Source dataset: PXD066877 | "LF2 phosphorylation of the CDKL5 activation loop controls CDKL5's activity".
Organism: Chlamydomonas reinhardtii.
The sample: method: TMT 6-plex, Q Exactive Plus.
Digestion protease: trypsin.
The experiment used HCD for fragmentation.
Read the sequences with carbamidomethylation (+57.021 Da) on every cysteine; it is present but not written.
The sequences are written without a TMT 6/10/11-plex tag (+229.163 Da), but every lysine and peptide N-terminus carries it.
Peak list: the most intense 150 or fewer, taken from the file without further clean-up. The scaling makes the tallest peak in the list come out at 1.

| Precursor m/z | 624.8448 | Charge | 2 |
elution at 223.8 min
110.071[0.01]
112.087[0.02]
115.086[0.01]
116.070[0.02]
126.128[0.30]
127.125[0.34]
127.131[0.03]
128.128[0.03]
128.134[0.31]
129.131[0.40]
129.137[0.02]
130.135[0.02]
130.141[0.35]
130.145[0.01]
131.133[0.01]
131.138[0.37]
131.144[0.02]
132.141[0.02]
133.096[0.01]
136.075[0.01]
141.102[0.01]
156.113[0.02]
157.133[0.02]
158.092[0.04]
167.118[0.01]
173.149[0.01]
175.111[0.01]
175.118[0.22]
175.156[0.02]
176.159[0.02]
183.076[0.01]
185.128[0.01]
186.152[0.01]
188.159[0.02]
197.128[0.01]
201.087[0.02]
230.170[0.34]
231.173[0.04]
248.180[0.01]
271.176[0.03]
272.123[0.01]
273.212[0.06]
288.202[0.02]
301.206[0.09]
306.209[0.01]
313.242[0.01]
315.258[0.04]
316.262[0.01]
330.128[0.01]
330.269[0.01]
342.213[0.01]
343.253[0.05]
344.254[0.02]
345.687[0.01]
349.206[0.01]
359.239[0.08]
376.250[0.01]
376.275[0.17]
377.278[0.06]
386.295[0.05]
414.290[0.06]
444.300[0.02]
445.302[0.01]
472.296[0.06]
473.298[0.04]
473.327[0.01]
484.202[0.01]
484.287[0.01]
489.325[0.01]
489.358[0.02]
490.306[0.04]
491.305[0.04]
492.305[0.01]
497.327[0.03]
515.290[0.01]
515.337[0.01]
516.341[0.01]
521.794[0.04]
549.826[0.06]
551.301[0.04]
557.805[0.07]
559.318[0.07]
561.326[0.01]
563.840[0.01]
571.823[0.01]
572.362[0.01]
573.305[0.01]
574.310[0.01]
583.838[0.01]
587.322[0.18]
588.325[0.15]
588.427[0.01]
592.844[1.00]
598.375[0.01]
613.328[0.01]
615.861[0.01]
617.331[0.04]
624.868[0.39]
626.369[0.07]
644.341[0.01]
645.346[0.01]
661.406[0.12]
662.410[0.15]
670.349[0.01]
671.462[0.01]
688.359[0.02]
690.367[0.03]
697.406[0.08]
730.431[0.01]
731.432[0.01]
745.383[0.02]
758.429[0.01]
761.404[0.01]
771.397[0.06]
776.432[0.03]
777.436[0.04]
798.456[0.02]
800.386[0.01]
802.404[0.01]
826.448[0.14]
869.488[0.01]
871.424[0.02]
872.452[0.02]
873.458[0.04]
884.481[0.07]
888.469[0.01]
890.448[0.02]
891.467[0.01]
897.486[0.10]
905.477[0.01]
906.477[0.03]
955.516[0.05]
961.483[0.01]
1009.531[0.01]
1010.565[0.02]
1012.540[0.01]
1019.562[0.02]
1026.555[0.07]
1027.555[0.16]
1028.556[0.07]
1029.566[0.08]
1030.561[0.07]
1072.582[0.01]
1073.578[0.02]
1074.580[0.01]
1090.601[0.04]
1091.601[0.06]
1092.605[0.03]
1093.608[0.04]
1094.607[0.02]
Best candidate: ALM[+15.9949]EAEALR
Reliability: very high
Formula: C50[13C]4H94N13[15N]O17S; Calculated mass: 1247.6747 Da; Mass error: +0.3 ppm; Share of listed intensity explained: 60%; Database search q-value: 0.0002; Precursor neutral mass: 1247.675 Da; Order not fixed by the main ion series: none
Peak annotations:
592.844,p-CH4SO 2+
129.131,reporter ion
131.138,reporter ion
130.141,reporter ion
230.170,whole tag
127.125,reporter ion
128.134,reporter ion
126.128,reporter ion
175.118,y1
826.448,b6-CH4SO
897.486,b7-CH4SO
301.206,b1
359.239,y3
697.406,b5-CH4SO
559.318,y5
626.369,b4-CH4SO
884.481,y8-CH4SO
771.397,y7-CH4SO
273.212,a1
414.290,b2
386.295,a2
158.092,y1-NH3
231.173,whole tag M+1
271.176,y2-NH3
128.128,reporter ion
127.131,reporter ion
690.367,b4
497.327,b3-CH4SO
130.135,reporter ion
688.359,y6
890.448,b6
129.137,reporter ion
112.087,imm. R-NH3
1010.565,b8-CH4SO
132.141,reporter ion M+1
131.144,reporter ion
288.202,y2
961.483,b7
561.326,b3
761.404,b5
342.213,y3-NH3
670.349,y6-H2O
131.133,reporter ion
130.145,reporter ion